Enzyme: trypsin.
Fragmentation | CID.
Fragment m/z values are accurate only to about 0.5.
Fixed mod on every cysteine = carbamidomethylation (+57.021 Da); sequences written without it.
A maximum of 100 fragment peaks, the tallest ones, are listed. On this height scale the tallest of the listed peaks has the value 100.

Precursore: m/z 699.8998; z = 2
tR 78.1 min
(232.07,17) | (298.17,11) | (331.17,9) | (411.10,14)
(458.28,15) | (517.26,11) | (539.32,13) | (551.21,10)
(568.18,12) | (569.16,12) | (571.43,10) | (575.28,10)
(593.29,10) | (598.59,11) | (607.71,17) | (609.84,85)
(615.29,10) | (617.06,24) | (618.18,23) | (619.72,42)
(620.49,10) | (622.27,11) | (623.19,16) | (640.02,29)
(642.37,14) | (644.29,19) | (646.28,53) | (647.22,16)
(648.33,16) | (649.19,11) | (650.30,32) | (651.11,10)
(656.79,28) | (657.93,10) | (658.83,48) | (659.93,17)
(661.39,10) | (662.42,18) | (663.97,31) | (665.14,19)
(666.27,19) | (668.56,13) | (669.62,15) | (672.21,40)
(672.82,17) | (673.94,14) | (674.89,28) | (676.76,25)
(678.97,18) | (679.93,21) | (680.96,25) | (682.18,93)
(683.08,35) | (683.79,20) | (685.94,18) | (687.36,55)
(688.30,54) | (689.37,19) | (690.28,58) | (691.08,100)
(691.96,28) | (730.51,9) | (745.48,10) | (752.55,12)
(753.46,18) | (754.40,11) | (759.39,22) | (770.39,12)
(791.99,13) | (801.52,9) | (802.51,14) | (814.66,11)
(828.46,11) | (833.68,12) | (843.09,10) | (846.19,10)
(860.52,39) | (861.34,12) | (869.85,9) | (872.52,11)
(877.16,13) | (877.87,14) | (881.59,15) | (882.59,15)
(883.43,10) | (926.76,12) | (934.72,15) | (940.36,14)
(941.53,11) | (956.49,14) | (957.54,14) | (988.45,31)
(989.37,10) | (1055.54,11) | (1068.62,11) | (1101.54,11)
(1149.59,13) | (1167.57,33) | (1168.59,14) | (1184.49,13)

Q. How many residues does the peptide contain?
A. 13 residues in total.

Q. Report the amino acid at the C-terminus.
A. The residue is arginine (R).

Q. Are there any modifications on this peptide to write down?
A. No.

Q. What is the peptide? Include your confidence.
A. ALLLQTLEDAVGR
Match probability: 0.99

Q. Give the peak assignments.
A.
232.07 → y(2)+
298.17 → b(3)+
331.17 → y(3)+
517.26 → y(5)+
539.32 → b(5)+
646.28 → y(6)+
647.22 → y(6)+ 13C
691.08 → prec-H2O++
753.46 → b(7)+
754.40 → b(7)+ 13C
759.39 → y(7)+
860.52 → y(8)+
861.34 → y(8)+ 13C
882.59 → b(8)+
883.43 → b(8)+ 13C
988.45 → y(9)+
989.37 → y(9)+ 13C
1068.62 → b(10)+
1101.54 → y(10)+
1149.59 → b(11)-H2O+
1167.57 → b(11)+
1168.59 → b(11)+ 13C